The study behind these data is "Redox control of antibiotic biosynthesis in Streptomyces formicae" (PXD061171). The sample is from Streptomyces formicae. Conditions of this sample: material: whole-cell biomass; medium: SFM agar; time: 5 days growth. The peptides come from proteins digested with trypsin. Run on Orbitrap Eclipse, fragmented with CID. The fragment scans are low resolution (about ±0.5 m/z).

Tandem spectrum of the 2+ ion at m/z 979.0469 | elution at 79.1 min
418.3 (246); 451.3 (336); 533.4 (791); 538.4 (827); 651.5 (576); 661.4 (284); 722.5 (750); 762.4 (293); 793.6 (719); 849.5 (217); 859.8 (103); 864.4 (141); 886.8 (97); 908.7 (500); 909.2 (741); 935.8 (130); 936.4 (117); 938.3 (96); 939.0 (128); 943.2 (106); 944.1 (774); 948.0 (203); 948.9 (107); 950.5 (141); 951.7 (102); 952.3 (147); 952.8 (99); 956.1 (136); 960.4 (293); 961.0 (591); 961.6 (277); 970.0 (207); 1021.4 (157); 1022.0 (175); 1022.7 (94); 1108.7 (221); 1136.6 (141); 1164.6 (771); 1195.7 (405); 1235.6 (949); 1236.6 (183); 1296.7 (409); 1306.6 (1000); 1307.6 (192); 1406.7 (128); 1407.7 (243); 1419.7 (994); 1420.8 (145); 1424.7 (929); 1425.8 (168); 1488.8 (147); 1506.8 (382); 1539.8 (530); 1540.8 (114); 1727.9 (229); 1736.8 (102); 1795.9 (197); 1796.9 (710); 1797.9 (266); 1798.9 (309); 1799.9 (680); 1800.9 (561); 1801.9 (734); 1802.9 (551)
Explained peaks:
b9	1306.6
b10	1419.7
b8	1235.6
y10	1424.7
y2	538.4
b2	533.4
b7	1164.6
y4	722.5
y5	793.6
y3	651.5
y11	1539.8
y9	1296.7
y8	1195.7
b11	1506.8
y1	451.3
b4	762.4
b6-H2O	960.4
b3	661.4
b1	418.3
y10-NH3	1407.7
y7	1108.7
b5	849.5
precursor-H2O++	970.0
b9 13C	1307.6
b8 13C	1236.6
y10 13C	1425.8
b11-H2O	1488.8
b10 13C	1420.8
a7	1136.6
a6	950.5
y10-H2O	1406.7
y11 13C	1540.8
Top candidate: [+304.2071]-LDQTSEWAALSK[+304.2071] - 99%
PTMs: a TMTpro tag on the N-terminus and a TMTpro tag on K12
Formula: C75[13C]14H143N17[15N]4O27
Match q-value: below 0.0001
Measured neutral mass: 1956.079 Da
Order not fixed by the main ion series: E6-W7